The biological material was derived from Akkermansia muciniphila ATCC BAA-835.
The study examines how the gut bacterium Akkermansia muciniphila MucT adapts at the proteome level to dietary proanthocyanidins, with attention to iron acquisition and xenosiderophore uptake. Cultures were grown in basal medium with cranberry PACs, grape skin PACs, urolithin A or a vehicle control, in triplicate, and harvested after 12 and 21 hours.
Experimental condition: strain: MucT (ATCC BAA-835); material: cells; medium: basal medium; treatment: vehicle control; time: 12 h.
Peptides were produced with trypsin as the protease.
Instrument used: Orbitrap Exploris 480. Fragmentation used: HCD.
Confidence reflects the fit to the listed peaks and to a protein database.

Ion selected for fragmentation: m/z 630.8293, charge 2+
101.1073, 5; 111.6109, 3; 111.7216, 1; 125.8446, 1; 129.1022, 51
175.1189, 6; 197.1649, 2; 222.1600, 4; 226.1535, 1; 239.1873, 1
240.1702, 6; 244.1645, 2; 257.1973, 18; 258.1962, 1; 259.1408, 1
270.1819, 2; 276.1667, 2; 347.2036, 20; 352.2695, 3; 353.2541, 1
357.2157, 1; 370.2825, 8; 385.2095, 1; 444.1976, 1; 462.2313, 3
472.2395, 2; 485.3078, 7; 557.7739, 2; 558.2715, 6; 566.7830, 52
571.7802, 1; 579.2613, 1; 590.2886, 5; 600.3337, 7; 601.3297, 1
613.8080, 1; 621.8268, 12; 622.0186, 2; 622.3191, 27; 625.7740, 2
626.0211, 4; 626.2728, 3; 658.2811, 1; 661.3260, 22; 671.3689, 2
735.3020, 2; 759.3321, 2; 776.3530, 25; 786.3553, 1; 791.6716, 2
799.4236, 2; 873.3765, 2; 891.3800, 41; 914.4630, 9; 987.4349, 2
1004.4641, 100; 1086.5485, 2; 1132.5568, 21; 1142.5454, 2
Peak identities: 175.1189 y1, 276.1667 y2, 347.2036 y3, 462.2313 y4, 590.2886 y5, 661.3260 y6, 776.3530 y7, 891.3800 y8, 1004.4641 y9, 1132.5568 y10, 566.7830 y10++, 257.1973 b2, 370.2825 b3, 485.3078 b4, 600.3337 b5, 671.3689 b6, 799.4236 b7, 914.4630 b8, 1086.5485 b10, 259.1408 y2-NH3, 759.3321 y7-NH3, 873.3765 y8-H2O, 987.4349 y9-NH3, 557.7739 y10-H2O++, 558.2715 y10-NH3++, 239.1873 b2-H2O, 240.1702 b2-NH3, 352.2695 b3-H2O, 353.2541 b3-NH3, 101.1073 a1, 621.8268 parent-H2O++, 622.3191 parent-NH3++, 357.2157 KLD internal, 472.2395 KLDD internal
Suggested sequence: KKLDDAQDATR
Probability correct: 0.99
Modifications: none
Elemental formula: C51H89N17O20
Calculated monoisotopic mass: 1259.6470 Da
Explained intensity: 82%
Bond coverage: 10 of 10
Protein: Chromosome partition protein Smc (Amuc_0706, B2UQ08)
Protein positions: 54-64
Order not shown by the fragments: none